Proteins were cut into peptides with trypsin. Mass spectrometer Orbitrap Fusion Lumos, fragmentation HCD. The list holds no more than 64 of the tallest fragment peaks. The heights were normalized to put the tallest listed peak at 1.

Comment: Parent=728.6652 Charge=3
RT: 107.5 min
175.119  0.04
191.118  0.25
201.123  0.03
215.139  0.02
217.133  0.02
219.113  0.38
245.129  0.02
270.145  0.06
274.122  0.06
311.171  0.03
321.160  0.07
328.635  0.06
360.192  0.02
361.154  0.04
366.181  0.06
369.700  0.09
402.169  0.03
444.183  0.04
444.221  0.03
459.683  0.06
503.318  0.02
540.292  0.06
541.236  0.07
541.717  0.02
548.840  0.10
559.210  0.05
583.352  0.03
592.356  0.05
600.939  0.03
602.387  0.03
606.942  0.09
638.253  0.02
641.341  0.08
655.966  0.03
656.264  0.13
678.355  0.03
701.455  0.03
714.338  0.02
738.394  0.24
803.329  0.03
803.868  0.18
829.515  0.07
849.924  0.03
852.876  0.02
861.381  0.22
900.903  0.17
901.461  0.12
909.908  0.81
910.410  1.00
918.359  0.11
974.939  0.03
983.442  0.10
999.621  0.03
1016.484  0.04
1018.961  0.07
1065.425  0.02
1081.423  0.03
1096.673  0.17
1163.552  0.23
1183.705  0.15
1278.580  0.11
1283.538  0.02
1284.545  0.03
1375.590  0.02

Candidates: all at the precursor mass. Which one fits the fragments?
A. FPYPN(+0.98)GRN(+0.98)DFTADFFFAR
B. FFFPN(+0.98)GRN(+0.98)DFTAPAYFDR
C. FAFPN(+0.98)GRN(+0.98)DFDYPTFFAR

Chosen: C (FAFPN(+0.98)GRN(+0.98)DFDYPTFFAR). b and y ions that find a matching peak: 4 for A, 3 for B and 17 for C.

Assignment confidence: confident
Assignments:
mz,ion
175.119,y_1
191.118,a_2
217.133,int(FP-CO)
219.113,b_2
245.129,int(FP)
366.181,b_3
369.700,y_6++
444.183,int(N(+0.98)GRN(+0.98))
540.292,y_4
541.236,int(PN(+0.98)GRN(+0.98))
606.942,y_15+++
641.341,y_5
655.966,y_16+++
656.264,int(PN(+0.98)GRN(+0.98)D)
738.394,y_6
803.868,y_13++
852.876,y_14-NH3++
861.381,y_14++
900.903,y_15-H2O++
901.461,y_7
909.908,y_15++
910.410,y_15++ iso1
983.442,y_16++
1016.484,y_8
1018.961,y_17++
1163.552,y_9
1278.580,y_10
1283.538,b_11
1284.545,b_11 iso1
1375.590,y_11-H2O